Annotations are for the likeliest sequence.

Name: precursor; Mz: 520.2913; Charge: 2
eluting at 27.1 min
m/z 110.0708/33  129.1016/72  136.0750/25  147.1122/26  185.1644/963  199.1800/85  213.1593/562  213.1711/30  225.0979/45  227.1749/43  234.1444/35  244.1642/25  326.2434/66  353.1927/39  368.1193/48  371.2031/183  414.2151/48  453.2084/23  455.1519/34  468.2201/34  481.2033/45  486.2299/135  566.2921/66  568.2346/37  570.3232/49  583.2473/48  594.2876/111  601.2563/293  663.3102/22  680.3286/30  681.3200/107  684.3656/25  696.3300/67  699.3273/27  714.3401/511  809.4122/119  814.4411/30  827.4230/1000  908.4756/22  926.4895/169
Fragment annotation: 147.1122: y(1) +K | 234.1444: y(2) +S | 371.2031: y(3) +H | 486.2299: y(4) +D | 601.2563: y(5) +D | 714.3401: y(6) +L | 827.4230: y(7) +I | 414.2151: y(7)^2+ | 926.4895: y(8) +V | 213.1593: b(2) +IV | 326.2434: b(3) +I | 129.1016: y(1)-H2O | 353.1927: y(3)-H2O | 468.2201: y(4)-H2O | 583.2473: y(5)-H2O | 696.3300: y(6)-H2O | 809.4122: y(7)-H2O | 908.4756: y(8)-H2O | 185.1644: a(2) | 199.1800: IL-CO internal | 225.0979: HS internal | 227.1749: IL internal | 368.1193: DDH internal | 455.1519: DDHS internal | 481.2033: LDDH internal | 110.0708: imm. H
Possible peptides:
1) IVILDDHSK	very high
Modified residues: none
Error: -2.8 ppm
Share of listed intensity explained: 89%
Bond coverage: 8 of 8
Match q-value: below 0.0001
Protein match: Thiamine diphosphokinase (Fjoh_2175, A5FHW2)
Protein positions: 135-143
Order taken from the database: none

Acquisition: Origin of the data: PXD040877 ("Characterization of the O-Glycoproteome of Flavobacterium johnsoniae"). The sample is from Flavobacterium johnsoniae UW101. Digestion enzyme: trypsin. Instrument of acquisition: Orbitrap Fusion Lumos.